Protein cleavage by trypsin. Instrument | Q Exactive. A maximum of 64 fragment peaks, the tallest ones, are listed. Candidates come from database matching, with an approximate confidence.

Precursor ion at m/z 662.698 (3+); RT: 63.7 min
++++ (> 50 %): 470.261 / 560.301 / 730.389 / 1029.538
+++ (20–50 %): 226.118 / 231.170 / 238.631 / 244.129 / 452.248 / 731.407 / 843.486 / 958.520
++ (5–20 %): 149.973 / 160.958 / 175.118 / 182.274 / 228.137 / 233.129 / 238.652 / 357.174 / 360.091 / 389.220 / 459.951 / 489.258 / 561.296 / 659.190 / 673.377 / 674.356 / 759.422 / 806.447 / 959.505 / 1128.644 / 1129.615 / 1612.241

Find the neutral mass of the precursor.
A neutral mass of 1985.072 Da follows from (m/z − 1.00728) × 3.

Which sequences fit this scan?
(ac)-ADKLPYKVADIGLAAWGR (very high, 99%)

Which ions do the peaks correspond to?
y1 175.12, y4 489.26, y5 560.30, y6 673.38, y8 843.49, y9 958.52, y10 1029.54, b3 357.17, b4 470.26, b6 730.39, y15-H2O^2+ 806.45, b4-H2O 452.25, int(DK) 244.13, int(PYK) 389.22, int(PYKVAD) 674.36